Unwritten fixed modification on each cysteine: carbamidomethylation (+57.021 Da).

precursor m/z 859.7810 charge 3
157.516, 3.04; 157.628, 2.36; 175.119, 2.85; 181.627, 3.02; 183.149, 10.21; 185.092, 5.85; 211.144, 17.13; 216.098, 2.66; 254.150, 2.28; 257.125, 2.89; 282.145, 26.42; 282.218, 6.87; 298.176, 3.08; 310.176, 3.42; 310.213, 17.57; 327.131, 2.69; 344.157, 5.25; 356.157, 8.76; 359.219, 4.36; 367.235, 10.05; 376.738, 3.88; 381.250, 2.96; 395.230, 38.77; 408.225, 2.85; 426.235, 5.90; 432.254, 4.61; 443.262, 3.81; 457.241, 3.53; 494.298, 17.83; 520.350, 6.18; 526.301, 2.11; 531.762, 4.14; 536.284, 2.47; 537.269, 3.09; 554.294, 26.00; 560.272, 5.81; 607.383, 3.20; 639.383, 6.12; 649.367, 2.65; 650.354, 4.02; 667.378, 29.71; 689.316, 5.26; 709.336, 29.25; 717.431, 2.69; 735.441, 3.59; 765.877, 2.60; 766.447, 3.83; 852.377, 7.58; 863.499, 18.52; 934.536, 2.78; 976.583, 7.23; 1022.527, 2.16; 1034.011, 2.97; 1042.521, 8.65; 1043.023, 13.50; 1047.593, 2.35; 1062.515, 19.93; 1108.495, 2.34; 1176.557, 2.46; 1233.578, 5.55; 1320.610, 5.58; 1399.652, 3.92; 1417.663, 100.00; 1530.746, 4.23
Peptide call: (ac)-AAPLVPLSQQIPSGNPLYESYYK
Chance of being right: 99%
Runners-up: nothing close
PTMs: acetylation on the N-terminus
Source protein: Epidermal growth factor receptor substrate 15-like 1 (Eps15l1, A0A9J7F7K6)
Protein positions: 2-24
Marked peaks:
183.15 int. PL-CO
185.09 b2
211.14 int. PL
216.10 int. SQ
254.15 a3
257.13 int. QQ
282.15 b3
298.18 int. PLS
310.18 y2
310.21 int. PLV
344.16 int. SQQ
356.16 int. PSGN
367.24 a4
381.25 int. APLV
395.23 b4
426.24 int. PLSQ
457.24 int. LSQQ
494.30 b5
520.35 int. PLVPL
531.76 y8^2
554.29 int. PLSQQ
560.27 y4
607.38 int. PLVPLS
667.38 int. PLSQQI
689.32 y5
709.34 y12^2
765.88 y13^2
852.38 y6
1034.01 y18-NH3^2
1042.52 y18^2
1043.02 y18^2 isotope
1047.59 b10
1062.52 y8
1176.56 y9
1233.58 y10
1320.61 y11
1399.65 y12-H2O
1417.66 y12
1530.75 y13

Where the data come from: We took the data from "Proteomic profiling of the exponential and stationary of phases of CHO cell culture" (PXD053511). The sample material stems from Cricetulus griseus. Recorded for this sample: strain: CHO-K1GS (non-antibody producing); material: cell pellet; medium: CD FortiCHO with 4 mM L-glutamine; treatment: cycloheximide before harvest; dose: 100 µg/ml for 5 min; time: 96 h (exponential phase). enzyme=trypsin. Measured on Orbitrap Eclipse (HCD).